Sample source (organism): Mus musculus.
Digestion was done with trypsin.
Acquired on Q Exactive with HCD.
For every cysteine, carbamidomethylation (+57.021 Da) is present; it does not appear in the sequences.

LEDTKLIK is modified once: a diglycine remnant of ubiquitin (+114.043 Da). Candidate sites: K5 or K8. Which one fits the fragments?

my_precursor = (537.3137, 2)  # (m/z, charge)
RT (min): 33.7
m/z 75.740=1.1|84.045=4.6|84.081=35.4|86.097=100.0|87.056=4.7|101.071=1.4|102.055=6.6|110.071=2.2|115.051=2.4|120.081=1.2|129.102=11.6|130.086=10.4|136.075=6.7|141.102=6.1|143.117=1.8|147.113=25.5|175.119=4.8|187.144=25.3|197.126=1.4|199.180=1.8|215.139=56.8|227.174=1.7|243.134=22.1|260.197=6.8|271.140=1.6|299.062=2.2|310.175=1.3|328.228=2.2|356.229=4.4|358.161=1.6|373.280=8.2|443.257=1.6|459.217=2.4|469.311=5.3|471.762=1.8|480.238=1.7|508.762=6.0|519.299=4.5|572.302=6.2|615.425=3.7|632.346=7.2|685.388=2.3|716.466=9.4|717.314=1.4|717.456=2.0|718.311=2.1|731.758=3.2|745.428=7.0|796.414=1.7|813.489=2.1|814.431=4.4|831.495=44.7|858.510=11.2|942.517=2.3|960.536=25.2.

On the basis of y1 at 147.113, y2 at 260.197 and y3 at 373.280, the site that fits is K5, not K8. Site assignment: K5 (LEDTK[GG]LIK).

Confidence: very strong
Annotation: {"y1": 147.113, "y2": 260.197, "y3": 373.280, "y5": 716.466, "y6": 831.495, "y7": 960.536, "b2": 243.134, "b3": 358.161, "b6": 814.431, "y1-H2O": 129.102, "y1-NH3": 130.086, "y6-H2O": 813.489, "y7-H2O": 942.517, "y7-H2O(2+)": 471.762, "b6-H2O": 796.414, "a2": 215.139, "internal-LI-CO": 199.180, "internal-LI": 227.174, "internal-K[GG]L": 356.229, "internal-DTK[GG]": 459.217, "internal-K[GG]LI": 469.311, "internal-DTK[GG]L": 572.302, "Imm-E-H2O": 84.045, "Imm-K-NH3": 84.081, "Imm-L/I": 86.097, "Imm-E": 102.055}